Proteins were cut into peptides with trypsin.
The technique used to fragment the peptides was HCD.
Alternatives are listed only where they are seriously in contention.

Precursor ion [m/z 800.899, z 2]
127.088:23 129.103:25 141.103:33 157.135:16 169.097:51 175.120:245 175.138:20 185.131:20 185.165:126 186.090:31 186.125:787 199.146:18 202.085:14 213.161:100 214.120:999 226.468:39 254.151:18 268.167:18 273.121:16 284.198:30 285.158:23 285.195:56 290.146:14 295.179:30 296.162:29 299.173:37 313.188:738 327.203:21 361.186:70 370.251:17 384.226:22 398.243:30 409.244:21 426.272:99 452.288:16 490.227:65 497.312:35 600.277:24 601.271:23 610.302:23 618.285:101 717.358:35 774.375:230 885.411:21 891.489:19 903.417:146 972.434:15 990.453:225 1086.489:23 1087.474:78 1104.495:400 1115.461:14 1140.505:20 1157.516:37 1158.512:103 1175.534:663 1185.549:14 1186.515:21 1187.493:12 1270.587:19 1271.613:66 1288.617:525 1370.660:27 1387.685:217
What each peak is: b2 214.120, a2 186.125, b3 313.188, y11 1175.534, y12 1288.617, y10 1104.495, y1 175.120, y7 774.375, y9 990.453, y13 1387.685, y8 903.417, int VI-CO 185.165, y11-NH3 1158.512, y5 618.285, int VI 213.161, b4 426.272, y10-NH3 1087.474, y3 361.186, y4 490.227, a3 285.195, y11-H2O 1157.516, int IAN 299.173, y6 717.358, b5 497.312, b3-H2O 295.179, int VIA 284.198, int VIAN 398.243, b3-NH3 296.162, y13-NH3 1370.660, y5-H2O 600.277, y10-H2O 1086.489, int GVQ 285.158, y8-H2O 885.411, b4-NH3 409.244, int IA 185.131, int VV 199.146, y2-NH3 273.121, int IA-CO 157.135, y9-H2O 972.434, int NS 202.085, y2 290.146
Call: NVVIANSEGVQEADR
Reliability: 99%
Chemical formula: C65H109N21O26
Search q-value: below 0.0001
Observed mass: 1599.783 Da